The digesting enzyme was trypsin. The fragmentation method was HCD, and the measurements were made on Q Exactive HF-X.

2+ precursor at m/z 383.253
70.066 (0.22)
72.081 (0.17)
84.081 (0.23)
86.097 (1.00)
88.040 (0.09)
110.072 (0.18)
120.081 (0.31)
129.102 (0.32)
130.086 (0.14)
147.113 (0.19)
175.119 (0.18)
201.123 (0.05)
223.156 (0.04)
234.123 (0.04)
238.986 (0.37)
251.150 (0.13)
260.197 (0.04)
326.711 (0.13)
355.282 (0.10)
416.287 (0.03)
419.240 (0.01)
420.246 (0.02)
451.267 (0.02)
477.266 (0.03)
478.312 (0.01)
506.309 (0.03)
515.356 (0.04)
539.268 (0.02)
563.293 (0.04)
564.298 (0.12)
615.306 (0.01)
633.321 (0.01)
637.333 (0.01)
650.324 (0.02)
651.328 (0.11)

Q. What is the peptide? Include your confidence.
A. LHVGVLK, high

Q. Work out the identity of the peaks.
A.
V immonium: 72.081
K-NH3 immonium: 84.081
L/I immonium: 86.097
H immonium: 110.072
y1-H2O: 129.102
y1-NH3: 130.086
y1: 147.113
a2: 223.156
b2: 251.150
y2: 260.197
y6^2: 326.711
y4: 416.287
a5: 478.312
b5: 506.309
y5: 515.356